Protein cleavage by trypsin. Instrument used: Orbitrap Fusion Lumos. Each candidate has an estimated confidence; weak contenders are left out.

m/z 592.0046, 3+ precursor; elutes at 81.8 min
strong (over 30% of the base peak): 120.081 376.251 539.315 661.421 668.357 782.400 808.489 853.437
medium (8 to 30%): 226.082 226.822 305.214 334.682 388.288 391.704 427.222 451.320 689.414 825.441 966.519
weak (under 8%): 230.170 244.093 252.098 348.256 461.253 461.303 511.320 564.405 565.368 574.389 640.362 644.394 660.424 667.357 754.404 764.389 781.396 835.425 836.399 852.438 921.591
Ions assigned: y1 (451.320), y2 (564.405), y3 (661.421), y4 (808.489), b1 (376.251), b2 (539.315), b3 (668.357), b4 (782.400), b5 (853.437), b6 (966.519), y3-NH3 (644.394), b4-H2O (764.389), b5-H2O (835.425), a1 (348.256), a2 (511.320), a3 (640.362), a4 (754.404), a5 (825.441), int. EN-H2O (226.082), int. EN (244.093), imm F (120.081), whole tag (305.214)
Hits:
1. [TMTpro]-AYENALFN[Ammonia-loss]LK[TMTpro] | 0.75
Observed mass: 1772.992 Da